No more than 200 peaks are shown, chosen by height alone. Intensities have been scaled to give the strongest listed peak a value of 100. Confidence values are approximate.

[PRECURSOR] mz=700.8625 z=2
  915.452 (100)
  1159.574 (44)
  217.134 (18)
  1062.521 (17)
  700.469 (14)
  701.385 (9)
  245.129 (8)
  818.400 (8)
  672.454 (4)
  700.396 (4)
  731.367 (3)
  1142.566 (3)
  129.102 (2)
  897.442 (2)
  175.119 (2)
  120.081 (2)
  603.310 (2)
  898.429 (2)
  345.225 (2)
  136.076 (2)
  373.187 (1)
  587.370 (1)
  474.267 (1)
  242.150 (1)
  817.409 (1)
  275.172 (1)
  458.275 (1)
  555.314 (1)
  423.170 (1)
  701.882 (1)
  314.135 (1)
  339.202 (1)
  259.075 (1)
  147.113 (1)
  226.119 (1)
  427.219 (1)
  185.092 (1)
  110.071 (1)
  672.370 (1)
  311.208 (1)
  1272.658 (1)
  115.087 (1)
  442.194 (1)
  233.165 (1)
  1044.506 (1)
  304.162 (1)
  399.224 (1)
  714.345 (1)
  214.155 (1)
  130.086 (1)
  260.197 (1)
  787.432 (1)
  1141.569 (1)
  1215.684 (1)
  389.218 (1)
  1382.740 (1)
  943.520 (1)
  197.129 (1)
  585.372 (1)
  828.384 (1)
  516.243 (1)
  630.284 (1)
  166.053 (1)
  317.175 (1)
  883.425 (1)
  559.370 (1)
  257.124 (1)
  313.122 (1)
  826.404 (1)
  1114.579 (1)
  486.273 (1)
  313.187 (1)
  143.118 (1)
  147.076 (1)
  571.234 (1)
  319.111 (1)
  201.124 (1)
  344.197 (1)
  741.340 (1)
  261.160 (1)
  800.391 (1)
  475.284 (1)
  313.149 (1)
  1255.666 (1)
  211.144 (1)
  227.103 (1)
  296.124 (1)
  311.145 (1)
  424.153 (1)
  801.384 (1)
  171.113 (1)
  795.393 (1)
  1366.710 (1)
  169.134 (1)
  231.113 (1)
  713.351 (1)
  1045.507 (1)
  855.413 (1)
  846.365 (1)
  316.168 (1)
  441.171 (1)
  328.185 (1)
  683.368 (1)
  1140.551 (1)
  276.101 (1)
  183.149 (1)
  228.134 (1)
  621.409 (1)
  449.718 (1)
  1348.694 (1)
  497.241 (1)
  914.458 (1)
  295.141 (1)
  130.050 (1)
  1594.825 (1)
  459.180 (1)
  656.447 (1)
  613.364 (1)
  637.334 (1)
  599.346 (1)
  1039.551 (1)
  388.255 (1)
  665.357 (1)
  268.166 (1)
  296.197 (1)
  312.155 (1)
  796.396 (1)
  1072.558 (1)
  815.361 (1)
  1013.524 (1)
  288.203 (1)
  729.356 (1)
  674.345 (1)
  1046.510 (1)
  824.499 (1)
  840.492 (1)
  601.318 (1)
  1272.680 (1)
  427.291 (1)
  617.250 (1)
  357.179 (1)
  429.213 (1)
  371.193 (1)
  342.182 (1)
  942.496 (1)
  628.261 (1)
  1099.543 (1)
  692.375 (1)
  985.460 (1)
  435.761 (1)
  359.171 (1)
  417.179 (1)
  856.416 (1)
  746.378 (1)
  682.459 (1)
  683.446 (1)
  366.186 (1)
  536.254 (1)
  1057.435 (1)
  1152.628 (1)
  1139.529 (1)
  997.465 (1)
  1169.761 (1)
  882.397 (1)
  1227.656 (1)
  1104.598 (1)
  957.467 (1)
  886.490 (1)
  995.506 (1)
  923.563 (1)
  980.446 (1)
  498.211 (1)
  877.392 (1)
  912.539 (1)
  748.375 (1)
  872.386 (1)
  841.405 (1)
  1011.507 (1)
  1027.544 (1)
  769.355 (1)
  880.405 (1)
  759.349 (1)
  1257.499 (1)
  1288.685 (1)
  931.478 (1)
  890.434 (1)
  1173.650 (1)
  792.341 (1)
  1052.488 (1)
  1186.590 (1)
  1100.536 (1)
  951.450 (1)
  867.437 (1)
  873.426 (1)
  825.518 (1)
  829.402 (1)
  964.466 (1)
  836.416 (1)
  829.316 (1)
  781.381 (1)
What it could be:
1. AGIPFPSQEEGLR (0.99)
Formula: C62H97N17O20; Monoisotopic mass: 1399.7096 Da; Order not shown by the fragments: A1-G2
What each peak is: 120.081 imm. F, 143.118 int(GI-CO), 171.113 int(GI), 175.119 y1, 183.149 int(IP-CO), 185.092 int(PS), 211.144 int(IP), 214.155 a3, 217.134 int(PF-CO), 242.150 b3, 245.129 int(PF), 268.166 int(GIP), 288.203 y2, 295.141 int(PSQ-H2O), 311.208 a4, 313.149 int(PSQ), 339.202 b4, 342.182 int(PFP), 345.225 y3, 357.179 y6-H2O^2, 366.186 y6^2, 429.213 int(PFPS), 442.194 int(PSQE), 449.718 y8-NH3^2, 458.275 a5, 474.267 y4, 486.273 b5, 571.234 int(PSQEE), 603.310 y5, 628.261 int(PSQEEG), 713.351 y6-H2O, 714.345 y6-NH3, 731.367 y6, 781.381 b8-NH3, 800.391 y7-H2O, 818.400 y7, 897.442 y8-H2O, 898.429 y8-NH3, 915.452 y8, 1044.506 y9-H2O, 1045.507 y9-H2O iso1, 1046.510 y9-H2O iso2, 1062.521 y9, 1141.569 y10-H2O, 1159.574 y10, 1272.658 y11

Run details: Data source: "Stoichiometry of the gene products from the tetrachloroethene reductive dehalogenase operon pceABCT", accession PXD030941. The digestion used trypsin. Which instrument? Orbitrap Exploris 480.